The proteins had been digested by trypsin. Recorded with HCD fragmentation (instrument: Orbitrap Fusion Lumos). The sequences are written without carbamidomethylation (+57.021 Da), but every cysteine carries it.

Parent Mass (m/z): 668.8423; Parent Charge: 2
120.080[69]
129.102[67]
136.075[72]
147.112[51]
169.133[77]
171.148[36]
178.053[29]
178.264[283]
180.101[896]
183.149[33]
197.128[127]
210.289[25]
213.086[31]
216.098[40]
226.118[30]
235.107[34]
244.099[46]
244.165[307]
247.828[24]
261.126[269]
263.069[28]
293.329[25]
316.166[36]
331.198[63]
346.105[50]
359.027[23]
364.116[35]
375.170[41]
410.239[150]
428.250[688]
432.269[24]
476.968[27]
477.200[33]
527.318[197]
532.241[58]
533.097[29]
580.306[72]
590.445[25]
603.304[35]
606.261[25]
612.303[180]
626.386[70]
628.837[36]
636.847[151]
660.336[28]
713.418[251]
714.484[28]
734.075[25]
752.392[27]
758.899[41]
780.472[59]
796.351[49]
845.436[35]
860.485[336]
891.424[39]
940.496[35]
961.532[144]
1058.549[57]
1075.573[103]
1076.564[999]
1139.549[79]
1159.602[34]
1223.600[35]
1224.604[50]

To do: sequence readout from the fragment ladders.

At charge 2+, a precursor m/z of 668.8423 gives a neutral mass of 1335.670 Da.

y ladder as read from the C-terminus, with water plus a proton (19.018) as the base:
y1 147.112: +128.094 = K
y2 244.165: +97.053 = P
y3 331.198: +87.033 = S
y4 428.250: +97.052 = P
y5 527.318: +99.068 = V
y6 626.386: +99.068 = V
y7 713.418: +87.032 = S
y8 860.485: +147.067 = F
y9 961.532: +101.047 = T
y10 1076.564: +115.032 = maybe D
y11 1223.600: +147.036 = M(+15.99)
Intact peptide (MH+) less the final y ion: 113.08 = L/I

b ions in order from the N-terminus, measured from a proton (1.007):
b2 261.126: +260.119 = possibly L/I + M(+15.99), or P + Y
b4 477.200: +216.074 = possibly D + T, or E + S

That gives LM(+15.99){115.032}TFSVVPSPK; these steps do not settle the rest. Leu and Ile weigh the same, so both are written L.

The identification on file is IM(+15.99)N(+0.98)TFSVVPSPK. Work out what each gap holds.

115.032 Da is N(+0.98), whose residues add up to 115.027.
Whole peptide: calculated 1335.674 Da, measured 1335.670.

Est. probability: 99%
Fragment annotation: 1076.564: y10 | 428.250: y4 | 860.485: y8 | 244.165: y2 | 261.126: b2 | 713.418: y7 | 527.318: y5 | 612.303: y11++ | 636.847: prec-CH4SO++ | 410.239: y4-H2O | 961.532: y9 | 197.128: b2-CH4SO | 580.306: y11-CH4SO++ | 626.386: y6 | 120.080: immonium F | 129.102: y1-H2O | 331.198: y3 | 1058.549: y10-H2O | 147.112: y1 | 346.105: internal-M(+15.99)N(+0.98)T-H2O | 1224.604: y11 isotope | 891.424: b8-H2O | 845.436: b8-CH4SO | 1223.600: y11 | 364.116: internal-M(+15.99)N(+0.98)T | 235.107: internal-FS | 1159.602: y11-CH4SO | 477.200: b4 | 660.336: prec-NH3++ | 263.069: internal-M(+15.99)N(+0.98) | 606.261: b5-H2O